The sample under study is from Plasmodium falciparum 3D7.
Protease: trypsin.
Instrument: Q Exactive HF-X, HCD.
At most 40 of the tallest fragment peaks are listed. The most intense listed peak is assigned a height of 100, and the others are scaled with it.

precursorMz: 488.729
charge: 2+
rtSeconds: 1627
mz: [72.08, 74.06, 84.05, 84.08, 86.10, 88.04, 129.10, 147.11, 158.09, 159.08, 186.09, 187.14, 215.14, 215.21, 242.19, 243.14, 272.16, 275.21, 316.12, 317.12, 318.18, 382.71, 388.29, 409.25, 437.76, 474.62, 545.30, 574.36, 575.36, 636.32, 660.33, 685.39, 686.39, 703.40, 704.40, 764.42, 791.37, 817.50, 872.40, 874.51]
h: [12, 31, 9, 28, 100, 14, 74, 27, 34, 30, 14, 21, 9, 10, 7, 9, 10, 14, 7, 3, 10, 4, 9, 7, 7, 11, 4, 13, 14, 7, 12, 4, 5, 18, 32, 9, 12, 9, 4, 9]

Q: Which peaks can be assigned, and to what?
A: 147.11 [y1], 318.18 [y3], 545.30 [y5], 660.33 [y6], 791.37 [y7], 186.09 [b2], 129.10 [y1-H2O], 158.09 [a2], 84.08 [K-NH3 immonium], 86.10 [L/I immonium], 88.04 [D immonium]

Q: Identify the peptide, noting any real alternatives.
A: {"NAMDNLNGK": 0.99}

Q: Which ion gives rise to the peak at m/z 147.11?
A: The peak at m/z 147.11 is assigned to y1, which represents the last residue (K), charge 1+.

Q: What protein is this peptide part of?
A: Polyadenylate-binding protein (PF3D7_1224300, Q8I5H4), residues 246 to 254.

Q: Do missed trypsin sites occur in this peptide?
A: No missed cleavages.